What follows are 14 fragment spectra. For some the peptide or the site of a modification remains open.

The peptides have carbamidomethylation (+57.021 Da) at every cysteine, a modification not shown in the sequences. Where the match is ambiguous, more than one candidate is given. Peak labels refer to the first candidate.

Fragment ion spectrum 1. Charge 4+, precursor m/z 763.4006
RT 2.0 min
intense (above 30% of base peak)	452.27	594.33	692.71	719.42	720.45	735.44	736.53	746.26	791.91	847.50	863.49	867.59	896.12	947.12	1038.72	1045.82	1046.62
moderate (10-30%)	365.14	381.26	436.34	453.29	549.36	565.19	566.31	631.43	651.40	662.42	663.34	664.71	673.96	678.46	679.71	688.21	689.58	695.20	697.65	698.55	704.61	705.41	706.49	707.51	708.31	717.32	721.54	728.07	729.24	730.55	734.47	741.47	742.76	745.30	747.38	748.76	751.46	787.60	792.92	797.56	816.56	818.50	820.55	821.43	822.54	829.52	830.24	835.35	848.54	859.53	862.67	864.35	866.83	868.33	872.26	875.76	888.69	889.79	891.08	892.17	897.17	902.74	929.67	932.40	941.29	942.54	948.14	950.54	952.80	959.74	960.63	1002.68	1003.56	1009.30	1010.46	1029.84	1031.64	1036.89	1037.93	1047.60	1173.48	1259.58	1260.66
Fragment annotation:
365.14 y3 +SMK
436.34 y4 +A
549.36 y5 +I
662.42 y6 +I
719.42 y7 +G
847.50 y8 +Q
960.63 y9 +I
1031.64 y10 +A
1259.58 y12 +VE
816.56 y16^2
787.60 b14^2
1045.82 b19^2
720.45 y7 iso1
848.54 y8 iso1
1260.66 y12 iso1
Best hit: MLLLDNLSDYIKPGMSVEAIQGIIASMK
Reliability: 0.85
Monoisotopic mass: 3049.5902 Da | Order taken from the database: M1-K12, P13-G14, M15-S16, V17-E18, S26-K28

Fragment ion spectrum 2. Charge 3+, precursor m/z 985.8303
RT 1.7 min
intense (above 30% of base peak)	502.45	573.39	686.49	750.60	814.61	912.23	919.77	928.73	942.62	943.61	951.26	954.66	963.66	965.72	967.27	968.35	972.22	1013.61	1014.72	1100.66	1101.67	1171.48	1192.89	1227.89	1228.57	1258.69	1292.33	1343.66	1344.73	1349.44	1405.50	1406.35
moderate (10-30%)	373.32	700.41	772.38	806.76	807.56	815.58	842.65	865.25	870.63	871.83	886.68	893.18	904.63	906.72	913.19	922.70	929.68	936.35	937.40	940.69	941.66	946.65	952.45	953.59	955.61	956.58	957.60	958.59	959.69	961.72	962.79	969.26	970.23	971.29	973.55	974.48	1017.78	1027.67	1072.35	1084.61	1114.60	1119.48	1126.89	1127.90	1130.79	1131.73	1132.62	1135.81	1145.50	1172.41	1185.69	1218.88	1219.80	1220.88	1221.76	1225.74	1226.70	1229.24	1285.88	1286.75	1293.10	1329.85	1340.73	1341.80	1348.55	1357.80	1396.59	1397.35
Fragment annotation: no assignments
Best hit: not identified

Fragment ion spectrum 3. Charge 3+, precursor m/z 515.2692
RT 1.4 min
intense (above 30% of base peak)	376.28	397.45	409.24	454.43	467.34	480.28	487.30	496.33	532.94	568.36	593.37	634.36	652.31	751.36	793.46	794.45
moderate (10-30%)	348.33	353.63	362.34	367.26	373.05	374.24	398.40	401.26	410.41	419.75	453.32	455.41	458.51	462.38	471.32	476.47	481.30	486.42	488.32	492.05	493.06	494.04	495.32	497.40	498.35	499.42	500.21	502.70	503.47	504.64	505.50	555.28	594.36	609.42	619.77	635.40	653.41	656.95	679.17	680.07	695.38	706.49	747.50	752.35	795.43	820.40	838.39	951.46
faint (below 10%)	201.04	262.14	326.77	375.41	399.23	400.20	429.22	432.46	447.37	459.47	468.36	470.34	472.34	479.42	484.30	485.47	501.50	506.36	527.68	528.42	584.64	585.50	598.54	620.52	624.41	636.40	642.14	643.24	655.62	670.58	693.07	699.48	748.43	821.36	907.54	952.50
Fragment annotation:
262.14 y2 +DK
409.24 y3 +F
480.28 y4 +A
593.37 y5 +I
706.49 y6 +L
793.46 y7 +S
397.45 y7^2
495.32 y9^2 +PV
555.28 b6
652.31 b7 +P
326.77 b7^2
751.36 b8 +V
376.28 b8^2
838.39 b9 +S
419.75 b9^2
951.46 b10 +L
476.47 b10^2
532.94 b11^2 +I
568.36 b12^2 +A
642.14 b13^2 +F
699.48 b14^2 +D
670.58 y13-H2O^2
467.34 b10-H2O^2
410.41 y3 iso1
481.30 y4 iso1
594.36 y5 iso1
653.41 b7 iso1
752.35 b8 iso1
794.45 y7 iso1
952.50 b10 iso1
Best hit: DATGID[Dehydrated]PVSLIAFDK
Reliability: 0.65
Not ruled out: DAT[Dehydrated]GIDPVSLIAFDK, probability 0.15; D[Dehydrated]ATGIDPVSLIAFDK, probability 0.10
Too few site-determining ions to place the modification firmly.

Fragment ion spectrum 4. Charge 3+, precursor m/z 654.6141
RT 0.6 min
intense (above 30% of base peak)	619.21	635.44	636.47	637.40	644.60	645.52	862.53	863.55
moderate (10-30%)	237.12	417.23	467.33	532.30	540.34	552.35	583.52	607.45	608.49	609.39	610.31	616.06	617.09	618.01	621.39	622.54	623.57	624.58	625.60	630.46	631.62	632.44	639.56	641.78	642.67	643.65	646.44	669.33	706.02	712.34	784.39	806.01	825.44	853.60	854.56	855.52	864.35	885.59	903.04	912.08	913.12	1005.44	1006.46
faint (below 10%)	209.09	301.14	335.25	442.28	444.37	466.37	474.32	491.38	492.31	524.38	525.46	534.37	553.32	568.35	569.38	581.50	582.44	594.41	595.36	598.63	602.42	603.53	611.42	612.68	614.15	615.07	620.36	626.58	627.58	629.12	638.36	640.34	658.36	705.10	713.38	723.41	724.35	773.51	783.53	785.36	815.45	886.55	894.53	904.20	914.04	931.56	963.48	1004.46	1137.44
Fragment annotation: no assignments
Best hit: unassigned

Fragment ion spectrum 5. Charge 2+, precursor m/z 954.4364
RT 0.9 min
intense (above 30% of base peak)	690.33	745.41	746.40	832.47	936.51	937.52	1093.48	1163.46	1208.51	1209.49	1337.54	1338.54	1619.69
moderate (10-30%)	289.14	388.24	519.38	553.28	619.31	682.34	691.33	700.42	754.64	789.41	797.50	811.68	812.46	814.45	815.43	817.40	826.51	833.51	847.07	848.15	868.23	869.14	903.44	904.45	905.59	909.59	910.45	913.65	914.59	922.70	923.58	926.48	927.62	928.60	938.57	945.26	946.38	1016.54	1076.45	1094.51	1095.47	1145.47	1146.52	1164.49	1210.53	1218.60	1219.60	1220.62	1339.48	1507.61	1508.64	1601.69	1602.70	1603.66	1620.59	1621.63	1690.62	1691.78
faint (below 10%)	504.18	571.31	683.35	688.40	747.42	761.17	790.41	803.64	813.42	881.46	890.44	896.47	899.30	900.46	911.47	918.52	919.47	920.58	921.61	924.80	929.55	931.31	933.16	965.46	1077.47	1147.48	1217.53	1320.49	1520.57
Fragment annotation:
289.14 y3 +AAK
388.24 y4 +V
519.38 y5 +M
745.41 y7 +PE
832.47 y8 +S
946.38 y9 +N
1093.48 y10 +M[Oxidation]
1208.51 y11 +N[Deamidated]
1337.54 y12 +E
1507.61 y14 +GL
571.31 b6
700.42 b7 +E
1076.45 b10 +N[Deamidated]M[Oxidation]N
1163.46 b11 +S
1520.57 b14 +PEM
1619.69 b15 +V
1690.62 b16 +A
1320.49 y12-NH3
553.28 b6-H2O
682.34 b7-H2O
1145.47 b11-H2O
1601.69 b15-H2O
815.43 b8 or y8-NH3
683.35 b7-H2O iso1
746.40 y7 iso1
833.51 y8 iso1
1077.47 b10 iso1
1094.51 y10 iso1
1146.52 b11-H2O iso1
1164.49 b11 iso1
1209.49 y11 iso1
1338.54 y12 iso1
1508.64 y14 iso1
1602.70 b15-H2O iso1
1620.59 b15 iso1
1691.78 b16 iso1
Best hit: ATIDGLEN[Deamidated]M[Oxidation]NSPEMVAAK
Reliability: 0.95
Monoisotopic mass: 1906.8652 Da | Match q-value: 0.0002 | Order taken from the database: A1-D4, G5-L6, P12-E13, A17-K18

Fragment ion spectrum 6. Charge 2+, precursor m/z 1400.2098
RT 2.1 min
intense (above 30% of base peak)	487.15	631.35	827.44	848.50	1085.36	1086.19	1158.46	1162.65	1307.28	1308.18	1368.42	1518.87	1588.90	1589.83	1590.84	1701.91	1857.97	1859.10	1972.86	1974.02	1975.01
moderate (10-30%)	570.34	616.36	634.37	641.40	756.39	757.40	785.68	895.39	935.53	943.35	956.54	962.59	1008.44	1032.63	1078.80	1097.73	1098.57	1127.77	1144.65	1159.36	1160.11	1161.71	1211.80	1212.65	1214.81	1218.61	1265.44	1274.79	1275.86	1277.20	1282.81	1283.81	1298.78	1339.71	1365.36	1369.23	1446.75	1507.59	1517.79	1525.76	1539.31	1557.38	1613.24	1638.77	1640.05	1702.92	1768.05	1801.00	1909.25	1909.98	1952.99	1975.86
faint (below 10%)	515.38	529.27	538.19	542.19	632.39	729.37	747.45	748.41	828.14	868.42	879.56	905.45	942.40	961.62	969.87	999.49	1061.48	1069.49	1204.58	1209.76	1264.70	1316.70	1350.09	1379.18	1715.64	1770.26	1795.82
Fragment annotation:
487.15 y5
634.37 y6 +M[Oxidation]
747.45 y7 +L
848.50 y8 +T
961.62 y9 +L
1032.63 y10 +A
1161.71 y11 +E
1274.79 y12 +I
1517.79 y14 +GW
1588.90 y15 +A
1701.91 y16 +I
1801.00 y17 +V
1857.97 y18 +G
1972.86 y19 +N[Deamidated]
1085.36 y21^2 +PV
1307.28 y25^2
631.35 b6
827.44 b8 +PV
942.40 b9 +N[Deamidated]
999.49 b10 +G
1098.57 b11 +V
1211.80 b12 +I
1282.81 b13 +A
1339.71 b14 +G
1525.76 b15 +W
1638.77 b16 +I
1768.05 b17 +E
616.36 y6-H2O
729.37 y7-H2O
1144.65 y11-NH3
1264.70 b13-H2O
632.39 b6 iso1
1212.65 b12 iso1
1275.86 y12 iso1
1283.81 b13 iso1
1589.83 y15 iso1
1702.92 y16 iso1
1859.10 y18 iso1
1974.02 y19 iso1
Best hit: GEPAEFPVN[Deamidated]GVIAGWIEALTLM[Oxidation]PVGSK
Reliability: 0.98
Monoisotopic mass: 2798.4201 Da | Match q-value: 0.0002 | Order taken from the database: G1-E2, P3-F6, P7-V8, P23-K27

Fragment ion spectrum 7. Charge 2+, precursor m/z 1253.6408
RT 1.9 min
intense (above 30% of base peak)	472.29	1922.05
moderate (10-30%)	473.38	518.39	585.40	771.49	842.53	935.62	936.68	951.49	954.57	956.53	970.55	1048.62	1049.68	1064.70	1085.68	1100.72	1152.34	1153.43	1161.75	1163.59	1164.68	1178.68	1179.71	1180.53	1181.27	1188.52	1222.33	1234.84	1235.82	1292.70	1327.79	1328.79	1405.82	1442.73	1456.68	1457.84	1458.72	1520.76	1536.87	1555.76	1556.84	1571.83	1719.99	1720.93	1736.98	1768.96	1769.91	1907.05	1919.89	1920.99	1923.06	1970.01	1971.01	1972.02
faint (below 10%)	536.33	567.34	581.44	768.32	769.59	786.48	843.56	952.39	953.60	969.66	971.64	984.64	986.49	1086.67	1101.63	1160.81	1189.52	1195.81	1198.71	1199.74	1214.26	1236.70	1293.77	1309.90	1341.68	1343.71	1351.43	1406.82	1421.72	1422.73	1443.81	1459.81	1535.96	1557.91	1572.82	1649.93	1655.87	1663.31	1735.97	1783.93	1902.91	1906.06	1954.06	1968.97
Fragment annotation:
472.29 y4
585.40 y5 +L
771.49 y6 +W
842.53 y7 +A
970.55 y8 +Q
1085.68 y9 +D
1198.71 y10 +L
1327.79 y11 +E
1442.73 y12 +D
1555.76 y13 +L
1768.96 y15 +NV
1971.01 y16 +W[Oxidation]
536.33 b5
951.49 b8 +W[Oxidation]NV
1064.70 b9 +L
1179.71 b10 +D
1421.72 b12 +EL
1536.87 b13 +D
1735.97 b15 +QA
1922.05 b16 +W
567.34 y5-H2O
953.60 y8-NH3
1954.06 y16-NH3
518.39 b5-H2O
581.44 b10-H2O^2
1161.75 y19^2 or b10-H2O
473.38 y4 iso1
843.56 y7 iso1
952.39 b8 iso1
971.64 y8 iso1
1086.67 y9 iso1
1180.53 b10 iso1
1328.79 y11 iso1
1422.73 b12 iso1
1443.81 y12 iso1
1556.84 y13 iso1
1923.06 b16 iso1
Best hit: AIHTLW[Oxidation]NVLDELDQAWLPVEK
Reliability: 0.70

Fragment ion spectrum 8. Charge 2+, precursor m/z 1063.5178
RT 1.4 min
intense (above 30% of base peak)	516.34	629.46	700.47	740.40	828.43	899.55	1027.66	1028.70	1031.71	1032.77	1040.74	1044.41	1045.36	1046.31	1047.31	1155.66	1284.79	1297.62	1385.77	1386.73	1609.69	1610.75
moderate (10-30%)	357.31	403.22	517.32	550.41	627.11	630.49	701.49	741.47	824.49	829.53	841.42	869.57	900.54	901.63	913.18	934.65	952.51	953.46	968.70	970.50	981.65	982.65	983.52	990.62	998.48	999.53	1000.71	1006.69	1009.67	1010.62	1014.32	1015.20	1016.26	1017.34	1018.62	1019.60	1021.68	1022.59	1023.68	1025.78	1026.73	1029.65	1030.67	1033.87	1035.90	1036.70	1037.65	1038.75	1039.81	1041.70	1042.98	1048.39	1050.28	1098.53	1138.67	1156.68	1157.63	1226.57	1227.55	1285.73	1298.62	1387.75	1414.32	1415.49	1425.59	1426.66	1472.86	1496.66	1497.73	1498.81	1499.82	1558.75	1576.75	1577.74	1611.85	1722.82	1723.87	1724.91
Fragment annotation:
403.22 y3 +DLR
516.34 y4 +L
629.46 y5 +I
700.47 y6 +A
828.43 y7 +Q
899.55 y8 +A
1027.66 y9 +Q
1155.66 y10 +Q
1284.79 y11 +E
1385.77 y12 +T
1498.81 y13 +L
913.18 y15^2 +YY
740.40 b6
841.42 b7 +T
970.50 b8 +E
1098.53 b9 +Q
1226.57 b10 +Q
1297.62 b11 +A
1425.59 b12 +Q
1496.66 b13 +A
1609.69 b14 +I
1722.82 b15 +L
1010.62 y9-NH3
1138.67 y10-NH3
952.51 b8-H2O
517.32 y4 iso1
630.49 y5 iso1
701.49 y6 iso1
741.47 b6 iso1
829.53 y7 iso1
900.54 y8 iso1
1156.68 y10 iso1
1227.55 b10 iso1
1285.73 y11 iso1
1298.62 b11 iso1
1386.73 y12 iso1
1426.66 b12 iso1
1497.73 b13 iso1
1499.82 y13 iso1
1610.75 b14 iso1
1723.87 b15 iso1
Best hit: DGQYYLTEQQAQAILDLR via the M+1 peak
Reliability: 0.85
Not ruled out: DGQYYLTEQQ[Deamidated]AQAILDLR, probability 0.05
Monoisotopic mass: 2124.0487 Da | Order taken from the database: D1-Q3, D16-R18

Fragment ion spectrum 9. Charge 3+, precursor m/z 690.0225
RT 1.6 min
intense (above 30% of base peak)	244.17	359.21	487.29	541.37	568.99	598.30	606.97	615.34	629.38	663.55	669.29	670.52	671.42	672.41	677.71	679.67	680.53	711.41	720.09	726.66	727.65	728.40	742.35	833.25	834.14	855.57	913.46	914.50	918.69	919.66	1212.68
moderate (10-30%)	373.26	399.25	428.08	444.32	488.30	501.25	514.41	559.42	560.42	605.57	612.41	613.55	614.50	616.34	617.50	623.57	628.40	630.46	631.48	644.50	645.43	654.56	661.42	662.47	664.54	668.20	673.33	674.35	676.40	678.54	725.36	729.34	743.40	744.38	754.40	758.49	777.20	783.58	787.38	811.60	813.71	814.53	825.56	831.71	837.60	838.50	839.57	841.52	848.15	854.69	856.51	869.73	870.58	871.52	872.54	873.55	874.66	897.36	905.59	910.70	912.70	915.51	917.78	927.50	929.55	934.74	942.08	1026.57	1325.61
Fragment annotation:
244.17 y2 +PK
359.21 y3 +D
487.29 y4 +Q
927.50 y8
541.37 b5
628.40 b6 +S
814.53 b8 +DA
1026.57 b10 +VL
1212.68 b12 +DA
606.97 b12^2
720.09 b14^2 +IL
855.57 b16^2 +E[Methyl]Q
838.50 y7-H2O
654.56 b13-H2O^2 or y12-H2O^2
663.55 y12^2 or b13^2
725.36 b7-H2O or y6-H2O
913.46 b9 or b17^2
1325.61 y12 or b13
Best hit: IADQISDAVLDAILE[Methyl]QDPK
Reliability: 0.30

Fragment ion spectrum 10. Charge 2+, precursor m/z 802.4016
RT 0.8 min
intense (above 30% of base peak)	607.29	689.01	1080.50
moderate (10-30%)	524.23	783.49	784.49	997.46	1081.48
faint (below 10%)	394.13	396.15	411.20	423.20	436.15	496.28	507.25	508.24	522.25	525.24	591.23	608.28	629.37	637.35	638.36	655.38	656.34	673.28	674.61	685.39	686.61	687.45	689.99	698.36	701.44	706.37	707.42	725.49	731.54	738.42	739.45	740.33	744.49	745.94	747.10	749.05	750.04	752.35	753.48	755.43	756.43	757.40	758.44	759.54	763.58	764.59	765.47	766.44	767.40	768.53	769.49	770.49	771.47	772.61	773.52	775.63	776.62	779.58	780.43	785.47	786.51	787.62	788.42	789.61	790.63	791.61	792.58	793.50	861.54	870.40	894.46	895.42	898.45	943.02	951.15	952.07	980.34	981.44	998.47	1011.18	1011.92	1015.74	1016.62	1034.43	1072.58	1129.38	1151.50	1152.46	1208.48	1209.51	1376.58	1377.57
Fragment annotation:
607.29 y5
706.37 y6 +V
1080.50 y9 +PNY
1208.48 y11 +GA
1376.58 y13 +PA
689.01 y13^2
524.23 b6
898.45 b9 +PNY
997.46 b10 +V
507.25 b6-NH3
980.34 b10-NH3
870.40 a9
508.24 b6-NH3 iso1
525.24 b6 iso1
608.28 y5 iso1
981.44 b10-NH3 iso1
998.47 b10 iso1
1081.48 y9 iso1
1209.51 y11 iso1
1377.57 y13 iso1
Best hit: INPAGAPNYVPGE[Methyl]YK
Reliability: 0.70

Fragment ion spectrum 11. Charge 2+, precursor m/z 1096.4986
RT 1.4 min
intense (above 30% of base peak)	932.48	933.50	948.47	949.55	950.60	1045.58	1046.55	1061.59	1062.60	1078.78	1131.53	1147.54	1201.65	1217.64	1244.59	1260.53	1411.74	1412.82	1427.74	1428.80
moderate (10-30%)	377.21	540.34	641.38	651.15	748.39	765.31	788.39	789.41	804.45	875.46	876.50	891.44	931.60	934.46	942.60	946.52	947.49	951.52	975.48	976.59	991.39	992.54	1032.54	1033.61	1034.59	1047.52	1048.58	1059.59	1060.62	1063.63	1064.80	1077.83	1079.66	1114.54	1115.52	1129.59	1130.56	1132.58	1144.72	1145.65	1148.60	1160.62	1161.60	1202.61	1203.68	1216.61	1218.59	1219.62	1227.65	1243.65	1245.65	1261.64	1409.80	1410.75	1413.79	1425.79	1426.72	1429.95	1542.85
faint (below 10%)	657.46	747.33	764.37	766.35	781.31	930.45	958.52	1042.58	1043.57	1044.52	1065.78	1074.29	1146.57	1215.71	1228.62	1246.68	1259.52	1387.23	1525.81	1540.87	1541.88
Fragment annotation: no assignments
Best hit: unidentified

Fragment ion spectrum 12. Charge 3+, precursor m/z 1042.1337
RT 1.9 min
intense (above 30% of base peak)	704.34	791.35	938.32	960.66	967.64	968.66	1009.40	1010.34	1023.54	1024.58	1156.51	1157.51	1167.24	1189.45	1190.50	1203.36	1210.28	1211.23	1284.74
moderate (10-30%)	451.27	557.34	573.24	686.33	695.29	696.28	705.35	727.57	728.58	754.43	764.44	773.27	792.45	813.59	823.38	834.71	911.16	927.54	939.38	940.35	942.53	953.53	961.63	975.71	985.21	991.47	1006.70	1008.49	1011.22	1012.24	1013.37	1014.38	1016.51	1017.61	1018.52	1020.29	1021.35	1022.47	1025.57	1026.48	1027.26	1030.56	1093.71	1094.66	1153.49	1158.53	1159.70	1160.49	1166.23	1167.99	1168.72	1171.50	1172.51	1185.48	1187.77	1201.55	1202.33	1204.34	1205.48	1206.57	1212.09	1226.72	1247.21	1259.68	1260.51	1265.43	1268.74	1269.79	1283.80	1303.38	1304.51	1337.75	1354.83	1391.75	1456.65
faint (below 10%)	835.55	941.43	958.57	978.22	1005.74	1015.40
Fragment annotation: no assignments
Best hit: unidentified

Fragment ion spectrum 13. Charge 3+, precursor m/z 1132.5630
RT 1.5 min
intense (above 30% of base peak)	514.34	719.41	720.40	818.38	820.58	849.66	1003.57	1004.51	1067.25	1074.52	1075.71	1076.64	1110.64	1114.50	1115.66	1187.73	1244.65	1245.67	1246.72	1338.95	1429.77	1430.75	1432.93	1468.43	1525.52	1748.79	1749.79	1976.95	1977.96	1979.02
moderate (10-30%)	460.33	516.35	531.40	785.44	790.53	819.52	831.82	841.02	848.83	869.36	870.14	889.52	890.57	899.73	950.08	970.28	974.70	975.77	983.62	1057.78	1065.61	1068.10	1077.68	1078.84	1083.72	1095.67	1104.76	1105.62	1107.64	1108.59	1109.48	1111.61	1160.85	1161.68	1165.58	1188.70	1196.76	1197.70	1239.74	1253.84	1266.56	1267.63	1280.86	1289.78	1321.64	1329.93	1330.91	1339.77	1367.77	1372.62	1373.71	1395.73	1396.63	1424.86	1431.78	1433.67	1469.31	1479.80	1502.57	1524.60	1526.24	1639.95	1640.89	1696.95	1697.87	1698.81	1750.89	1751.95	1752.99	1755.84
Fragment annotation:
460.33 y4
531.40 y5 +A
719.41 y7 +GM
818.38 y8 +V
889.52 y9 +A
1003.57 y10 +N
1074.52 y11 +A
1187.73 y12 +I
1244.65 y13 +G
1372.62 y14 +Q
1429.77 y15 +G
1639.95 y17 +PL
820.58 y17^2
1696.95 y18 +G
899.73 y19^2 +T
950.08 y20^2 +T
1114.50 y23^2 +VET
1110.64 b11
1266.56 b13 +GV
1395.73 b14 +E
1698.81 b17 +TTT
1755.84 b18 +G
983.62 b20^2 +PL
1104.76 b23^2 +GQG
1196.76 b25^2 +IA
1253.84 b26^2 +N
1338.95 b28^2 +AV
1432.93 b30^2 +GM
1468.43 b31^2 +A
514.34 y5-NH3
841.02 b17-H2O^2
974.70 b20-H2O^2
1067.25 b22-H2O^2
1095.67 b23-H2O^2
720.40 y7 iso1
819.52 y8 iso1
890.57 y9 iso1
1004.51 y10 iso1
1075.71 y11 iso1
1111.61 b11 iso1
1188.70 y12 iso1
1245.67 y13 iso1
1267.63 b13 iso1
1396.63 b14 iso1
1640.89 y17 iso1
1697.87 y18 iso1
Best hit: TPGHPEVGYTAGVETTTGPLGQGIANAVGMAIAEK via the M+1 peak
Reliability: 0.80
Not ruled out: TPGHPEVGYTAGVETTTGPLGQ[Deamidated]GIANAVGMAIAEK, probability 0.05
Deamidation and a 13C precursor both add about 1 Da.

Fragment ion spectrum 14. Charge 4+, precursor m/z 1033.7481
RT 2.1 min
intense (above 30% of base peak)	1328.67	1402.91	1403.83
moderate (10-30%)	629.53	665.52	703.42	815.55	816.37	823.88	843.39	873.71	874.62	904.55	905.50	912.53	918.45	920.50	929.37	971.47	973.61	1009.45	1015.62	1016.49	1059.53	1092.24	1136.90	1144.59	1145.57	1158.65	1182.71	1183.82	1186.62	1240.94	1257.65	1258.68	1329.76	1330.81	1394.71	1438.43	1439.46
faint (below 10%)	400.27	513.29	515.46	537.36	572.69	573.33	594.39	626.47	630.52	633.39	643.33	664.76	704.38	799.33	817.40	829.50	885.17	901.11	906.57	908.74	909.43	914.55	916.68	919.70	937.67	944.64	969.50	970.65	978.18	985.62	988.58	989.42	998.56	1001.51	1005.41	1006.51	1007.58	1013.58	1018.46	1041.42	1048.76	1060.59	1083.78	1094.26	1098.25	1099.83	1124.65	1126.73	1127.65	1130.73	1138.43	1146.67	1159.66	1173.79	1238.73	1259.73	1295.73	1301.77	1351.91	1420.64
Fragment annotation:
515.46 y4
643.33 y5 +Q
815.55 y7 +N[Deamidated]G
944.64 y8 +E
1059.53 y9 +D
823.88 y14^2
1182.71 y21^2
1402.91 y25^2
1438.43 y26^2 +A
703.42 b6
816.37 b7 +L
929.37 b8 +L
1016.49 b9 +S
1144.59 b11 +GA
1257.65 b12 +L
1328.67 b13 +A
1158.65 b22^2
626.47 y5-NH3
799.33 b7-NH3
998.56 b9-H2O
817.40 b7 iso1
1060.59 y9 iso1
1145.57 b11 iso1
1258.68 b12 iso1
1329.76 b13 iso1
Best hit: NEQMAELLSGALAPETLAESFIAVCGEQLDEN[Deamidated]GQNLIR
Reliability: 0.85
Monoisotopic mass: 4130.9776 Da | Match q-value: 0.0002 | Order taken from the database: N1-E6, G10-A11, P14-L17, A18-I22, A23-V24, C25-L29, N32-G33, N35-R38

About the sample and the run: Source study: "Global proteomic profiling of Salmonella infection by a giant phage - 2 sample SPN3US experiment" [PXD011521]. Cleaved with trypsin. Analysis was carried out on LTQ Orbitrap Velos. Fragment m/z values are accurate only to about 0.5.